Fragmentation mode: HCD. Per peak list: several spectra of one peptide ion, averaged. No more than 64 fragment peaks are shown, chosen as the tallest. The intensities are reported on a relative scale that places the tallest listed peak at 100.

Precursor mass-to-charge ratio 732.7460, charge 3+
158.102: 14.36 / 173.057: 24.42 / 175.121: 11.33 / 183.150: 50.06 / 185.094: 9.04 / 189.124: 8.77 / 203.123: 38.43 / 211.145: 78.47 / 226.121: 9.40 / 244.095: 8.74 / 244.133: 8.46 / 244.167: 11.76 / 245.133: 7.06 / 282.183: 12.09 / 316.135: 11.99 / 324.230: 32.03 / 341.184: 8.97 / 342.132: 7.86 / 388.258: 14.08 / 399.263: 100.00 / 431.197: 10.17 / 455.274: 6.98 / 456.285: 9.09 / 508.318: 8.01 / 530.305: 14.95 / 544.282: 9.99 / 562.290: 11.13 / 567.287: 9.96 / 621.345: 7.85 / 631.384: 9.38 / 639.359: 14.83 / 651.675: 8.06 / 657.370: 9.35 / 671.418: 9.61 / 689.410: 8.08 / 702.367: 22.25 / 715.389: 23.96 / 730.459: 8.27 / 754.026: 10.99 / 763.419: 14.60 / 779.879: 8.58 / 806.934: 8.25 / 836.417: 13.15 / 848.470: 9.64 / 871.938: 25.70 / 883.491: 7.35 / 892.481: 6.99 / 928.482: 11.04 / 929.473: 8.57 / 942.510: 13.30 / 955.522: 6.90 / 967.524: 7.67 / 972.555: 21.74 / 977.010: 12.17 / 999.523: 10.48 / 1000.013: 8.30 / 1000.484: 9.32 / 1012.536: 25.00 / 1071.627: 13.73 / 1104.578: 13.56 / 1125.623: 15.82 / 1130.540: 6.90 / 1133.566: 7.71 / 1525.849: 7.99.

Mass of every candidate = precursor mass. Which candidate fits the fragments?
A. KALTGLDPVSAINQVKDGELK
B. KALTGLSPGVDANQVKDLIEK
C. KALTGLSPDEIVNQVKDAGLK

C, sequence KALTGLSPDEIVNQVKDAGLK. The b and y ions that match come to 3 for A, 6 for B and 14 for C.

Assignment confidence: 99%
Marked peaks:
388.258,y4
631.384,y6
657.370,y12^2
671.418,b7
730.459,y7
763.419,y14^2
806.934,y15^2
883.491,b9
942.510,y18^2
955.522,y9-NH3
972.555,y9
1012.536,b10
1071.627,y10
1125.623,b11
1525.849,y14